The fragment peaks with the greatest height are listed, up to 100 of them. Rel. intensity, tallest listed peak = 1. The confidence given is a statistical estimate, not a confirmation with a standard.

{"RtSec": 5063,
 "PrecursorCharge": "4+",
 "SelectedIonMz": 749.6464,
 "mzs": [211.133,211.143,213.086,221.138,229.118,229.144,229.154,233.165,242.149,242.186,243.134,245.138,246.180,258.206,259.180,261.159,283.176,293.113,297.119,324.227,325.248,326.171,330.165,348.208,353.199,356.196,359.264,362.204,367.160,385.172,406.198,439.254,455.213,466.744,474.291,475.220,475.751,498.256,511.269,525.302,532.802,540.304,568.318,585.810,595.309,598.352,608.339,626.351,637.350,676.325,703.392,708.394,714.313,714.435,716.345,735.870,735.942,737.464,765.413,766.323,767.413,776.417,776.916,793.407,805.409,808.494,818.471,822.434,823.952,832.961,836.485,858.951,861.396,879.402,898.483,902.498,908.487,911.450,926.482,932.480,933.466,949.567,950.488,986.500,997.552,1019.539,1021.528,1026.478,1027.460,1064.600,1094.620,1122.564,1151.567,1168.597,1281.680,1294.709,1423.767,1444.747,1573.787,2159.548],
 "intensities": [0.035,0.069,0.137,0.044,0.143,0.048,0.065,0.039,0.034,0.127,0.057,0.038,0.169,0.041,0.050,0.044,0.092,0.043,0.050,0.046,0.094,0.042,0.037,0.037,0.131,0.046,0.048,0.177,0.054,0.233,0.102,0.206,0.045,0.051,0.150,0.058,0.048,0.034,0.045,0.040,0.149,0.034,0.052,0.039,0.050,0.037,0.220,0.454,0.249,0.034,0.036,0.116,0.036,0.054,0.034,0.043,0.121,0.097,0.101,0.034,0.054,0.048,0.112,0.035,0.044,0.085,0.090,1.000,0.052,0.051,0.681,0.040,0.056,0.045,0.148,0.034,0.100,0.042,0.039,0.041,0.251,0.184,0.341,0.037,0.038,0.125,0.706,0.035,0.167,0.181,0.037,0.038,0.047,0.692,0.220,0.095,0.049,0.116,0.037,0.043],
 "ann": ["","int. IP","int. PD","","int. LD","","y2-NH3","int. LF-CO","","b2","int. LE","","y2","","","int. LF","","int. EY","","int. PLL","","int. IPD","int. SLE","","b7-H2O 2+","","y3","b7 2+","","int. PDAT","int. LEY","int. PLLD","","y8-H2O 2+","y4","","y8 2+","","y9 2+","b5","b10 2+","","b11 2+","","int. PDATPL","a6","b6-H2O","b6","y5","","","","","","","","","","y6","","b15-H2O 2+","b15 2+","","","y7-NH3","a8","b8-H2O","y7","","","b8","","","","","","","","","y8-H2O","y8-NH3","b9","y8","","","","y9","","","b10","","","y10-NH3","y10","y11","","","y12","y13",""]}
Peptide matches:
1. KIPDATPLLDASSLEYLFAQGQYDLVK [99%]
Theoretical neutral mass: 2994.5590 Da | Precursor neutral mass: 2994.556 Da | Residues the ladder does not order: K1-I2, P3-A5, S12-L14, V26-K27

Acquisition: The specimen is from Homo sapiens. The sample: strain: A549; material: cells; treatment: TNF-alpha; extract: FLAG-TNF receptor complex pull-down, in-gel digestion; method: SILAC labelling; fraction: 3. Protease for the digest: trypsin. Ion dissociation was performed by HCD.